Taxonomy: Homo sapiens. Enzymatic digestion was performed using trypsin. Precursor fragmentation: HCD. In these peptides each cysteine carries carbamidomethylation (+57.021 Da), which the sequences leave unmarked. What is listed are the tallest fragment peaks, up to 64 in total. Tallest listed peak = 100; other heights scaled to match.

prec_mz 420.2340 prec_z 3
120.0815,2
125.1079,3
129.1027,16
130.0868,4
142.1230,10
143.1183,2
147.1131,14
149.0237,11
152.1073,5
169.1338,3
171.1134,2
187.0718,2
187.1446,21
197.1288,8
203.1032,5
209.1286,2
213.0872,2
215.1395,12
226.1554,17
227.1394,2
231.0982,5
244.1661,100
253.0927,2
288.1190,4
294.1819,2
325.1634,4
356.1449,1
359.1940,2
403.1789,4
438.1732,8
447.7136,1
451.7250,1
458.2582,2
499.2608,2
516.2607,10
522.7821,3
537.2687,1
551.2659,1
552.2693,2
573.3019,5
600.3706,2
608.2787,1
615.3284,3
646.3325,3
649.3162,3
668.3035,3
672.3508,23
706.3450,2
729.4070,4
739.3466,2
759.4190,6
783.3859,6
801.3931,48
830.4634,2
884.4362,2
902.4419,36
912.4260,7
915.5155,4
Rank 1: LTEGVLMRDPK
Confidence: 99%
Precursor error: +4.0 ppm
Intensity explained: 55%
Protein match: E3 ubiquitin-protein ligase RNF31 (RNF31, Q96EP0)
Precursor neutral mass: 1257.680 Da
Fragment annotation:
129.10,y1-H2O
130.09,y1-NH3
147.11,y1
187.07,int EG
187.14,a2
197.13,b2-H2O
203.10,int TE-CO
213.09,int DP
215.14,b2
226.16,y2-H2O
227.14,y2-NH3
231.10,int TE
244.17,y2
288.12,int TEG
359.19,y3
403.18,int MRD
458.26,y8++
499.26,b9-H2O++
516.26,int LMRD
522.78,y9++
573.30,y10++
646.33,y5
759.42,y6
915.52,y8